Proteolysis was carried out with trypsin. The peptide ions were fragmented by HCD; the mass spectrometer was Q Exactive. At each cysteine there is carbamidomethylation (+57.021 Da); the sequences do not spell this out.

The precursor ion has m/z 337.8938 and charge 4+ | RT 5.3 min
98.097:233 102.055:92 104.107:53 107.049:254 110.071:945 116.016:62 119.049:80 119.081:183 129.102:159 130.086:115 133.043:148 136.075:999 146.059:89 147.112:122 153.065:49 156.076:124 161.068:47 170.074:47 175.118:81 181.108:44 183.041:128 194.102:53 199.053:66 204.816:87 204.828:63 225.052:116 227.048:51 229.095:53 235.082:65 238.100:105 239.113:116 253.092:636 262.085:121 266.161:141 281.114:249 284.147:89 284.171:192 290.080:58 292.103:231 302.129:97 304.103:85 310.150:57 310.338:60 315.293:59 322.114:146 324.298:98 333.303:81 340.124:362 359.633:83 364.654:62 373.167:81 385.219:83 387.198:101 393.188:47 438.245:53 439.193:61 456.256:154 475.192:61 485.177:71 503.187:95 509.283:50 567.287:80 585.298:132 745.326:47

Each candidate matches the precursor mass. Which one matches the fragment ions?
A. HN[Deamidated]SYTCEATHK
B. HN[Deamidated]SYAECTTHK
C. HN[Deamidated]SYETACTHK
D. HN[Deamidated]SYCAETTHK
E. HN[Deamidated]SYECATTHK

A, peptide HN[Deamidated]SYTCEATHK. Matched b and y ions per candidate: 10 for A, 6 for B, 6 for C, 6 for D and 6 for E.

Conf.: 0.98
Annotation: 102.055: immonium E; 110.071: immonium H; 129.102: y1-H2O; 130.086: y1-NH3; 133.043: immonium C(cam); 136.075: immonium Y; 147.112: y1; 235.082: b2-H2O; 239.113: int TH; 253.092: b2; 262.085: int TC; 266.161: y2-H2O; 284.147: y5-H2O(2+); 284.171: y2; 290.080: int CE; 310.150: int ATH; 322.114: b3-H2O; 340.124: b3; 364.654: y6-NH3(2+); 373.167: y6(2+); 385.219: y3; 438.245: y4-H2O; 439.193: int EATH; 456.256: y4; 475.192: a4; 485.177: b4-H2O; 503.187: b4; 567.287: y5-H2O; 585.298: y5; 745.326: y6